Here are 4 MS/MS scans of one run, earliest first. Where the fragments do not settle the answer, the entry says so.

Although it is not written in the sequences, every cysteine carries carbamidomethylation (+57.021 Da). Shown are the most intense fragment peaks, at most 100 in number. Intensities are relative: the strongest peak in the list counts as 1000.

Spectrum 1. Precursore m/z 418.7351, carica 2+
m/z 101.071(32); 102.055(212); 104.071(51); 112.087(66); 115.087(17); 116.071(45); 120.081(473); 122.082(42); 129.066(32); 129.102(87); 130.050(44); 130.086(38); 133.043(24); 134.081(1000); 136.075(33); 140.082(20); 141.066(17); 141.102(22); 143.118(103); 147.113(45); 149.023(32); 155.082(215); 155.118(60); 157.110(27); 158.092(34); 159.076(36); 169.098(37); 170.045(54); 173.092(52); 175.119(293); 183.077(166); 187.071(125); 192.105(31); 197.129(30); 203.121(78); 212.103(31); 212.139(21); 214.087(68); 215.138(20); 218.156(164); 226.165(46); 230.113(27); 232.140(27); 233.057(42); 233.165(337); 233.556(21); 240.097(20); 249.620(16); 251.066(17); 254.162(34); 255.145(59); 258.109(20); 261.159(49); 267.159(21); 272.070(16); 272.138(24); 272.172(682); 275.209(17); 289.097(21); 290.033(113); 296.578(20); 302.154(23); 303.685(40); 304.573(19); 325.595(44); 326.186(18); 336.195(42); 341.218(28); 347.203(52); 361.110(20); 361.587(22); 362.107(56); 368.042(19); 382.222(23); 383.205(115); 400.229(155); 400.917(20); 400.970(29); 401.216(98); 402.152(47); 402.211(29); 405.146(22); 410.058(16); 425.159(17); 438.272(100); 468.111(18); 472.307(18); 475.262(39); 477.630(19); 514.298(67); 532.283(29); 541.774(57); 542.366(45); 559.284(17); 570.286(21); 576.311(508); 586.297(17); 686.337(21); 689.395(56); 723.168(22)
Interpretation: FITQTAR
Match probability: 75%
Matched peaks:
mz,ion
576.311,y5
120.081,imm F
233.165,a2
175.119,y1
112.087,imm R-NH3
689.395,y6
347.203,y3
261.159,b2
336.195,y6-H2O++
475.262,y4
158.092,y1-NH3
101.071,imm Q
157.110,y1-H2O
559.284,y5-NH3

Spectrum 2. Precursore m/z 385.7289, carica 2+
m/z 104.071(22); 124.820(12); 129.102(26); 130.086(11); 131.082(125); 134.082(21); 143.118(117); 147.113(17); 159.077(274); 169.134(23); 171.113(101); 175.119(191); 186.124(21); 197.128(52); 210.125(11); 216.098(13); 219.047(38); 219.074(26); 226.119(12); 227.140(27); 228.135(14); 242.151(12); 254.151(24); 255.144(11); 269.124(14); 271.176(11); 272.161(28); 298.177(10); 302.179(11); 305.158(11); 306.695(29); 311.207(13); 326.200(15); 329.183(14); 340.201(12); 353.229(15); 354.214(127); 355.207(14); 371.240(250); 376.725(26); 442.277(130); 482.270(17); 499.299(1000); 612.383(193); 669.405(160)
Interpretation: TGLGAPVR
Match probability: 95%
Matched peaks:
mz,ion
499.299,y5
159.077,b2
371.240,y3
612.383,y6
175.119,y1
669.405,y7
442.277,y4
354.214,y3-NH3
131.082,a2
143.118,internal GL-CO
171.113,internal GL
197.128,internal PV
306.695,y6++
272.161,b3
376.725,p-H2O++
254.151,b3-H2O
169.134,internal PV-CO
482.270,y5-NH3
353.229,y3-H2O
228.135,internal GLG
329.183,b4
242.151,internal LGA
226.119,internal GAP

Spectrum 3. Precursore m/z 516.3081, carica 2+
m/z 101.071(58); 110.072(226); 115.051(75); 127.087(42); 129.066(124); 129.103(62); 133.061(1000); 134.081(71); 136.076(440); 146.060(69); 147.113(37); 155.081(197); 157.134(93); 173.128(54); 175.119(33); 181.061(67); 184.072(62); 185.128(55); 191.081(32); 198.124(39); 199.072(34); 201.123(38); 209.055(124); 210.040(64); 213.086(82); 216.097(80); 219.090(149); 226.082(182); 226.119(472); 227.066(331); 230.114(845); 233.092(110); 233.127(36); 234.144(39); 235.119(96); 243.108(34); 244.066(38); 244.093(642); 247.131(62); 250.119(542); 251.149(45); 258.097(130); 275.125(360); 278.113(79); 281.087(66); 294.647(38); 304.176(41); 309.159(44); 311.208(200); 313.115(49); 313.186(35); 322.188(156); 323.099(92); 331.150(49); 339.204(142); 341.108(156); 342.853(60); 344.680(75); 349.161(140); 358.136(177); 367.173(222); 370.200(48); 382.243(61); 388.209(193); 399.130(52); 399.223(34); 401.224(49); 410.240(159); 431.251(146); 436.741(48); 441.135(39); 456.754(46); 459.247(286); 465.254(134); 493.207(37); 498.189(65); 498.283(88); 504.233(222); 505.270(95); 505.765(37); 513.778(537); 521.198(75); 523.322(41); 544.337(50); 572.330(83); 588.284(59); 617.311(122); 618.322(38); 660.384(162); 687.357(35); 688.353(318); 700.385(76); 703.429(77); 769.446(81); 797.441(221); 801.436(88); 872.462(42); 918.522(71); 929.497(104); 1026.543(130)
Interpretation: LSQSLGLVSK
Match probability: 30%
Matched peaks:
mz,ion
703.429,y7
918.522,y9
129.103,y1-H2O
101.071,imm Q
173.128,a2
234.144,y2
201.123,b2
147.113,y1

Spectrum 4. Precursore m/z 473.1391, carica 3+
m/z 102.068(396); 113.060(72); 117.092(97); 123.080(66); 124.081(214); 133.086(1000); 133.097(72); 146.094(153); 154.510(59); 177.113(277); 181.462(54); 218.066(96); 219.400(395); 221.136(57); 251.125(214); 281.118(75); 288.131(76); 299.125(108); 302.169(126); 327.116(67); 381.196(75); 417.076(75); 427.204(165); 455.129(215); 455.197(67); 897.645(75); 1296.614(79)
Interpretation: unknown

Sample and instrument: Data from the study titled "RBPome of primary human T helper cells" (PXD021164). Organism: Homo sapiens. UV crosslinking, oligo-dT capture, RNase A elution, acetone precipitation, urea denaturation, reduction/alkylation, Lys-C/trypsin digestion, C18 StageTip; EASY-nLC 1000, 50 cm C18 column, 100-min gradient, Q Exactive HF-X, DDA top 12 HCD, positive mode. Proteolysis: trypsin. Peptides were fragmented with HCD.